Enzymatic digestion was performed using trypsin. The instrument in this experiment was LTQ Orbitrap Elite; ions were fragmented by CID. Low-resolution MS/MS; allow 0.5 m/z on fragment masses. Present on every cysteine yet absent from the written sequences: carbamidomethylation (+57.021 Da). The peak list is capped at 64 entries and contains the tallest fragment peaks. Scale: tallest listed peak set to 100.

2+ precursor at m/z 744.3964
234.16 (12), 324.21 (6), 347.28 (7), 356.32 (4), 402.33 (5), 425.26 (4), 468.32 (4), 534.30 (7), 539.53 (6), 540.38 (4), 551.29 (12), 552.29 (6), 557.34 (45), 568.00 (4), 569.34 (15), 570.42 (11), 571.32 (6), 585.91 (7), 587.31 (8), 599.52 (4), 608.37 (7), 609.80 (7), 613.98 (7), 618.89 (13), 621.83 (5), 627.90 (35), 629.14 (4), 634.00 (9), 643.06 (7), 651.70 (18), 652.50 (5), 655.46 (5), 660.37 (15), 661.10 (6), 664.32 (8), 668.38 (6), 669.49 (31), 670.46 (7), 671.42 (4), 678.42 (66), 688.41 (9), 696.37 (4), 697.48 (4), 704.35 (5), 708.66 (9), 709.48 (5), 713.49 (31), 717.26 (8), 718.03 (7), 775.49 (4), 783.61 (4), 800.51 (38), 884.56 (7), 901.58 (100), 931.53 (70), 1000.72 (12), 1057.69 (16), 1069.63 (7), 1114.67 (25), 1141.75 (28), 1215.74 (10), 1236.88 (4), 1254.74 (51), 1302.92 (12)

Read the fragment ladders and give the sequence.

Precursor m/z = 744.3964, charge = 2+, neutral mass = 1486.778 Da.

y-ion ladder, read starting at the C-terminus, from H2O plus a proton (19.018):
y2 234.16: +215.14 = tentatively K/Q + S, or N + T, order unknown
y3 347.28: +113.12 = L/I
y5 557.34: +210.06 = tentatively L/I + P, order unknown
y6 713.49: +156.15 = R
y7 800.51: +87.02 = S
y8 901.58: +101.07 = T
y9 1000.72: +99.14 = V
y10 1057.69: +56.97 = G
y11 1114.67: +56.98 = G
y12 1215.74: +101.07 = T
y13 1302.92: +87.18 = S
From the end of the y ladder to the whole peptide (MH+): 184.87 = tentatively A + N, or G + K/Q, order unknown

b series | from N-terminus | start H+ (1.007):
b(n) 587.31: +586.30 = a stretch that the mass alone does not identify
b(n) 688.41: +101.10 = T
b(n) 775.49: +87.08 = S
b(n) 931.53: +156.04 = R
b(n) 1141.75: +210.22 = tentatively L/I + P, order unknown
b(n) 1254.74: +112.99 = L/I
From: last b ion; to: whole peptide (MH+ - H2O); difference: 215.03 = tentatively K/Q + S, or N + T, order unknown

So far the sequence reads [184.87]STGGVTSR[210.22]L[215.14], with masses in place of the unread parts. L stands for leucine or isoleucine, which have the same mass.

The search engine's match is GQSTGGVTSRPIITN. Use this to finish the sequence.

The gap of 184.87 is GQ, calculated 185.080.
The gap of 210.22 is PI, calculated 210.137.
The gap of 215.14 is TN, calculated 215.091.
Calculated mass 1486.774 Da; observed 1486.778 Da.

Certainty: 0.99
Fragment annotation:
  234.16 y2
  347.28 y3
  356.32 b4-H2O
  557.34 y5
  569.34 b7-H2O
  587.31 b7
  608.37 y12^2
  618.89 b13-H2O^2
  627.90 b13^2
  660.37 a8
  678.42 b14^2
  688.41 b8
  696.37 y6-NH3
  713.49 y6
  775.49 b9
  800.51 y7
  884.56 y8-NH3
  901.58 y8
  931.53 b10
  1000.72 y9
  1057.69 y10
  1114.67 y11
  1141.75 b12
  1215.74 y12
  1236.88 b13-H2O
  1254.74 b13
  1302.92 y13